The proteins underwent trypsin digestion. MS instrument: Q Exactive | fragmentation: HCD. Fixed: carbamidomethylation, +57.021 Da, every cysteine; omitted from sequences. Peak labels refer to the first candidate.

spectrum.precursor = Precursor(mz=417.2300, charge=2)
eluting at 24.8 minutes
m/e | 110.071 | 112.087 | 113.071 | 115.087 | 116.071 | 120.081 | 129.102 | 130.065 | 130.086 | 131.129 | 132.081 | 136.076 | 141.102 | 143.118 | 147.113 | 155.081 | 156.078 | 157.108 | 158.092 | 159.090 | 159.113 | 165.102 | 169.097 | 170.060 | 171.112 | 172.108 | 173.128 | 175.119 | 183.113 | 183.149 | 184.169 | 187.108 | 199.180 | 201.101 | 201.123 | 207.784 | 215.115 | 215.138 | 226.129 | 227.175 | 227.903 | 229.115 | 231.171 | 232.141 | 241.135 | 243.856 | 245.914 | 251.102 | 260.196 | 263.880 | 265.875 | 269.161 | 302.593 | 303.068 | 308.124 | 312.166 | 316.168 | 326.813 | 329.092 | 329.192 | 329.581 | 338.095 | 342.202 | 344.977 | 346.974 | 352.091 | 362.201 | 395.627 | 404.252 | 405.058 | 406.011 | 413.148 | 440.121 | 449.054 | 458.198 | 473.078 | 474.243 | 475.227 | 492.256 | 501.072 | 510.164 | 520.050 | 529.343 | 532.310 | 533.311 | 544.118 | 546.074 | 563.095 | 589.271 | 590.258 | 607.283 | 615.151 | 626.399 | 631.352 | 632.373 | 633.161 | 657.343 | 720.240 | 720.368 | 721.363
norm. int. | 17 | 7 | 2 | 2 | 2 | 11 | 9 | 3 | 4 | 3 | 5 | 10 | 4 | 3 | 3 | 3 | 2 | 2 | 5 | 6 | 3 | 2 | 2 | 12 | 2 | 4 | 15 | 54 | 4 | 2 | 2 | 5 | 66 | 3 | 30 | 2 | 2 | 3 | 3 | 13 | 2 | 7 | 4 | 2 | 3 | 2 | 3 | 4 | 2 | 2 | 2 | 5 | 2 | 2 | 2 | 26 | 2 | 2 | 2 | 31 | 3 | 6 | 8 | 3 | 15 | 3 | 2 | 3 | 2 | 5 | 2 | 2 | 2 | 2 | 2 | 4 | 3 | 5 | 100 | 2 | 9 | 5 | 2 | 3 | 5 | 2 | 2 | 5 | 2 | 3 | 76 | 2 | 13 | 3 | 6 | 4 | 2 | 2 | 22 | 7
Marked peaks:
492.26	y4
607.28	y5
199.18	a2
175.12	y1
329.19	y3
312.17	y3-NH3
720.37	y6
227.18	b2
136.08	Imm-Y
342.20	b3
112.09	Imm-R-NH3
475.23	y4-NH3
158.09	y1-NH3
474.24	y4-H2O
155.08	int PG
590.26	y5-NH3
232.14	y2
215.12	y2-NH3
589.27	y5-H2O
157.11	y1-H2O
Assignment: LLDYPGR
Certainty: very high
Mods: none
Formula: C38H60N10O11
Matched intensity: 56%
Cleavages seen: 6 of 6
Order not fixed by the main ion series: none